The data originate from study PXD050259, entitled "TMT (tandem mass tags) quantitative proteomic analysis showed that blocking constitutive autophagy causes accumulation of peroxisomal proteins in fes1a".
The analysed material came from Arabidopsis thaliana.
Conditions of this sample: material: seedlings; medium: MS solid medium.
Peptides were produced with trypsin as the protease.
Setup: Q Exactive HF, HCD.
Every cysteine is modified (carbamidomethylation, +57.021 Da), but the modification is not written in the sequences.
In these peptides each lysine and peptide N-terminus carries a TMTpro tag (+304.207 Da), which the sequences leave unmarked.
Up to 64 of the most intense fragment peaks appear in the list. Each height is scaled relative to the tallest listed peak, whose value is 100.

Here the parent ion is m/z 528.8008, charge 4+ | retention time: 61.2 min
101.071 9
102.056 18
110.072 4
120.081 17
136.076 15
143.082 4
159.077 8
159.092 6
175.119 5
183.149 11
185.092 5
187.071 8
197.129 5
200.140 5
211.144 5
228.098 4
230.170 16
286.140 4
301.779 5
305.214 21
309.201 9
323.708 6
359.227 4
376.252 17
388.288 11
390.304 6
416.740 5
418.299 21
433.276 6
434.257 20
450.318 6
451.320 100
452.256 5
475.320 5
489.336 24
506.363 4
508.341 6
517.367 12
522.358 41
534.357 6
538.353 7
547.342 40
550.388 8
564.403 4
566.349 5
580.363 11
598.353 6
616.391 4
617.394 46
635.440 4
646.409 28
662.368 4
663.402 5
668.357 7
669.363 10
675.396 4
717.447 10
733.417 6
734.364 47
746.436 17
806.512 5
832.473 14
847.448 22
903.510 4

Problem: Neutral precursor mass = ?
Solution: Neutral mass: 2111.174 Da; formula: (m/z − 1.00728) × 4.

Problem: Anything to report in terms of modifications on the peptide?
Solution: No, none.

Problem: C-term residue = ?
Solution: Lysine, i.e. K.

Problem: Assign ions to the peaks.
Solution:
102.056 Imm-E
286.140 int. VAD
305.214 intact tag
434.257 b1
451.320 y1
522.358 y2
547.342 b2
635.440 y3
646.409 b3
717.447 b4
806.512 y6
832.473 b5
903.510 b6

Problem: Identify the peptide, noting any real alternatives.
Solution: EIVADASSAASGGGLAK
Assignment confidence: confident

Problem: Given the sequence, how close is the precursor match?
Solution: The theoretical m/z is 528.8003, which gives an error of +1.0 ppm.

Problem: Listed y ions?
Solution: y1, y2, y3 and y6.